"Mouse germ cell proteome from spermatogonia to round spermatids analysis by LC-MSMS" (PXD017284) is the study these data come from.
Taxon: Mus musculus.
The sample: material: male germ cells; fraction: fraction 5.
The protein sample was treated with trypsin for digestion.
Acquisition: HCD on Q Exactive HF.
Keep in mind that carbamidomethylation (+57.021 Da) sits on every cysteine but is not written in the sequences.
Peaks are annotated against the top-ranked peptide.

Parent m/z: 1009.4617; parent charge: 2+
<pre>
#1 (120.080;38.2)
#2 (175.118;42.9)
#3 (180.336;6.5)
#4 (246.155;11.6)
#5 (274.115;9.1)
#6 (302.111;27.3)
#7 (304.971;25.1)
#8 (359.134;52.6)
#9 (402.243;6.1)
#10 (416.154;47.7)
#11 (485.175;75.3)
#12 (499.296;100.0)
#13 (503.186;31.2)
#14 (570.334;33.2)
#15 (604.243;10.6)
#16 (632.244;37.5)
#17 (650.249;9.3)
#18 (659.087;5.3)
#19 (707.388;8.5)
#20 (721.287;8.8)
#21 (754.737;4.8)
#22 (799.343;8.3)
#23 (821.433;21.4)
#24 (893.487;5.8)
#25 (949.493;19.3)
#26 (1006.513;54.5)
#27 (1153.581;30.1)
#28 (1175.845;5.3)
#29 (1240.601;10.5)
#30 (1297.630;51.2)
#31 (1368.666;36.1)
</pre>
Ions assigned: 175.118 = y1+ +R, 246.155 = y2+ +A, 402.243 = y4+ +GV, 499.296 = y5+ +P, 570.334 = y6+ +A, 707.388 = y7+ +H, 821.433 = y9+ +GG, 949.493 = y11+ +GA, 1006.513 = y12+ +G, 1153.581 = y13+ +F, 1240.601 = y14+ +S, 1297.630 = y15+ +G, 1368.666 = y16+ +A, 302.111 = b3+ +GN[Ammonia-loss]F, 359.134 = b4+ +G, 416.154 = b5+ +G, 503.186 = b6+ +S, 650.249 = b7+ +F, 721.287 = b8+ +A, 485.175 = b6-H2O+, 632.244 = b7-H2O+, 274.115 = a3+, 120.080 = Imm-F
Best candidate: GN[Ammonia-loss]FGGSFAGSFGGAGGHAPGVAR, 0.70
Neutral mass: 2016.909 Da